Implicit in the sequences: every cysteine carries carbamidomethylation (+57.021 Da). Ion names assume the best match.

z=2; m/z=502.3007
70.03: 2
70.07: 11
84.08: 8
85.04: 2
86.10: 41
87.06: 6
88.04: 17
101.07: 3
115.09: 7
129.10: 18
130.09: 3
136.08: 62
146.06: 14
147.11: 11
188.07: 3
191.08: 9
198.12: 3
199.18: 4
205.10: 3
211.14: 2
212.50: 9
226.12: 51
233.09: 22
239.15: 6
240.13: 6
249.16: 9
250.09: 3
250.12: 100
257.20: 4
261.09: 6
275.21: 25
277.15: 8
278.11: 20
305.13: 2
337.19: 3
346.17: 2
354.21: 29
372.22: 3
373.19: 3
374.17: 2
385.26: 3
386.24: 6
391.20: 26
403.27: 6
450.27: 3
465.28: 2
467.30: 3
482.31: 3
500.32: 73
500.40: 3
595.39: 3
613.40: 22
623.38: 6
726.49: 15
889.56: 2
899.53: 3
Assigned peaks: 147.11: y1, 275.21: y2, 403.27: y3, 500.32: y4, 613.40: y5, 726.49: y6, 889.56: y7, 278.11: b2, 391.20: b3, 129.10: y1-H2O, 130.09: y1-NH3, 257.20: y2-H2O, 385.26: y3-H2O, 386.24: y3-NH3, 482.31: y4-H2O, 261.09: b2-NH3, 373.19: b3-H2O, 374.17: b3-NH3, 87.06: a1, 250.12: a2, 198.12: PQ-CO internal, 211.14: LP internal, 226.12: PQ internal, 249.16: YL-CO internal, 277.15: YL internal, 354.21: PQK internal, 467.30: LPQK internal, 70.07: immonium P, 84.08: immonium K-NH3, 86.10: immonium L/I, 101.07: immonium Q, 136.08: immonium Y
ID: NYLLPQKK [confident]
Modifications: none
Molecular formula: C47H78N12O12
Calculated mass: 1002.5862 Da
Explained intensity: 81%
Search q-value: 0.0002

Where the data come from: This sample is of Hyphomicrobium sp. MC8b origin. Conditions of this sample: strain: MC8b; material: cells; medium: mineral minimal medium; time: exponential phase; genome: PRJEB40967. Proteins were cut into peptides with trypsin. The spectra were recorded on Q Exactive HF.